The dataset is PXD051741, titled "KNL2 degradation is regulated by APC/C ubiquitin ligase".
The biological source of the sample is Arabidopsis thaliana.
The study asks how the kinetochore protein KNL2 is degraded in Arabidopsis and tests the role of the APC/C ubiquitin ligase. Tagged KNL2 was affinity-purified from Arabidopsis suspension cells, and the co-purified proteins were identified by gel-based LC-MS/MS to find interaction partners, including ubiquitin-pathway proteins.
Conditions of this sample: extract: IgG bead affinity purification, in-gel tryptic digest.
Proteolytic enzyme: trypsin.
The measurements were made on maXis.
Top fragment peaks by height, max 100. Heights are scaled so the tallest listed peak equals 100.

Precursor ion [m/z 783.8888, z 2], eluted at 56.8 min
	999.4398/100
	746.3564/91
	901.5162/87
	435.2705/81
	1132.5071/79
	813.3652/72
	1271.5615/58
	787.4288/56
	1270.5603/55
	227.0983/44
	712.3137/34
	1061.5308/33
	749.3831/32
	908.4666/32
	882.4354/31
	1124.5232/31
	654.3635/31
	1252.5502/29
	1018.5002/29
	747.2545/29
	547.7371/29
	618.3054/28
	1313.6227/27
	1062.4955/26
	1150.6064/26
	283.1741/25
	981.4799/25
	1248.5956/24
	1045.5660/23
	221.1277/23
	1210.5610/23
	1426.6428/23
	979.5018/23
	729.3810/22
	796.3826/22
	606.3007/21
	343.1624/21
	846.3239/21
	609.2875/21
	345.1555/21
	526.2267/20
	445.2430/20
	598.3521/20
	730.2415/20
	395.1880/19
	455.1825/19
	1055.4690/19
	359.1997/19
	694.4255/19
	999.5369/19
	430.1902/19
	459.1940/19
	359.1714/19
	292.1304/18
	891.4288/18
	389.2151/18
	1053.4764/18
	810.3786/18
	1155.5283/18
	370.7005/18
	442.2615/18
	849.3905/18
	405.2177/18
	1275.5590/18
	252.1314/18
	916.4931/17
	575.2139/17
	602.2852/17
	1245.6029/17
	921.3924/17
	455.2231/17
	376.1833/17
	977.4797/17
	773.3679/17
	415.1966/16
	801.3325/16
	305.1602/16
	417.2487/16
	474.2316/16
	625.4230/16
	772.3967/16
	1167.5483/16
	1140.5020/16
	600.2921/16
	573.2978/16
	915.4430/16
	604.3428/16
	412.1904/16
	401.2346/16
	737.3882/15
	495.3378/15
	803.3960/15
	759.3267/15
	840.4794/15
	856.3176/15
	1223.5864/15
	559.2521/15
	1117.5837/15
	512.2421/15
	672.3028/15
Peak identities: no assignments
Interpretation: unassigned
Neutral mass: 1565.763 Da